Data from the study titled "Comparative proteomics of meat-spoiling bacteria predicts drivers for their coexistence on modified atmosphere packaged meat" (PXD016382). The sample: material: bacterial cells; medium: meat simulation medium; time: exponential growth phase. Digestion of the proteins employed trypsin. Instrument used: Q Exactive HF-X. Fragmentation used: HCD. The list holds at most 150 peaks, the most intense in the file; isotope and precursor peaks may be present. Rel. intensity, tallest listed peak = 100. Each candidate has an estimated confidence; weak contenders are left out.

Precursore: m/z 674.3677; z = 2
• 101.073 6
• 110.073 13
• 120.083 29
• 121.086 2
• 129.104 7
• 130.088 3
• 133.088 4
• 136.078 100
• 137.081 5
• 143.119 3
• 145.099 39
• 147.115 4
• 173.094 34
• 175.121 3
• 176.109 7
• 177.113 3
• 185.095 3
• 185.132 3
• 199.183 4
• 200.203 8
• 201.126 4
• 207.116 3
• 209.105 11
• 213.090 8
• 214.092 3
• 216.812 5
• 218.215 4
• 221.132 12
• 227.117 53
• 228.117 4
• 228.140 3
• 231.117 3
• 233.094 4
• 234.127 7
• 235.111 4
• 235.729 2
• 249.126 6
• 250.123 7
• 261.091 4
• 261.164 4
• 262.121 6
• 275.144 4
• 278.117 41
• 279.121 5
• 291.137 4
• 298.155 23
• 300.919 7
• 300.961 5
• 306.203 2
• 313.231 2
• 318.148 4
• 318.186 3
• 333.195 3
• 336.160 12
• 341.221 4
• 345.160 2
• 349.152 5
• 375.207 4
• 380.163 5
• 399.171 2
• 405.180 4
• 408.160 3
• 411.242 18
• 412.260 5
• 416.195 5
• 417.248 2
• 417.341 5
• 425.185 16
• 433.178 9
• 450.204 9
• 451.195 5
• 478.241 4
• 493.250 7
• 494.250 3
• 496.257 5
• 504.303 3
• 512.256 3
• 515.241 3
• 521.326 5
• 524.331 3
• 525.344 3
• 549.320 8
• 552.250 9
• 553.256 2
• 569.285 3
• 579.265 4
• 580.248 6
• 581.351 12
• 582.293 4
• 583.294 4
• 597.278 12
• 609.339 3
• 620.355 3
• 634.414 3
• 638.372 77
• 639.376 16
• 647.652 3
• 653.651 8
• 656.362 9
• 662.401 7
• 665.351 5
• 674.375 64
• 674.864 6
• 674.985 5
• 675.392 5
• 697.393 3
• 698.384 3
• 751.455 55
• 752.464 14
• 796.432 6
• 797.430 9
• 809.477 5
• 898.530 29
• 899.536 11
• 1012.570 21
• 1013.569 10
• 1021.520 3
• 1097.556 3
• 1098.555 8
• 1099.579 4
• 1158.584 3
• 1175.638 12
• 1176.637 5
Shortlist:
  TAYNFLGGLLAHA - high
Matched intensity: 64%; Cleavages seen: 10 of 12; Neutral mass: 1346.721 Da; Specificity: one end was not made by the enzyme; Order taken from the database: T1-A2, H12-A13
Explained peaks: Imm-H (110.07); Imm-F (120.08); Imm-F iso1 (121.09); Imm-Y (136.08); Imm-Y iso1 (137.08); a(2)+ (145.10); b(2)+ (173.09); int LA (185.13); int AY-CO (207.12); y(2)-H2O+ (209.11); y(2)+ (227.12); int NF-CO (234.13); int AY (235.11); int YN-CO (250.12); int FL (261.16); int NF (262.12); int YN (278.12); int YN iso1 (279.12); y(3)+ (298.16); b(3)-H2O+ (318.15); int FLG (318.19); b(3)+ (336.16); int LGGL (341.22); int NFL (375.21); y(4)+ (411.24); int YNF (425.19); b(4)-NH3+ (433.18); b(4)+ (450.20); y(5)+ (524.33); b(5)-H2O+ (579.27); b(5)-NH3+ (580.25); y(6)+ (581.35); b(5)+ (597.28); y(7)+ (638.37); y(7)+ iso1 (639.38); y(8)+ (751.46); y(8)+ iso1 (752.46); y(9)+ (898.53); y(9)+ iso1 (899.54); y(10)+ (1012.57); y(10)+ iso1 (1013.57); y(11)+ (1175.64); y(11)+ iso1 (1176.64)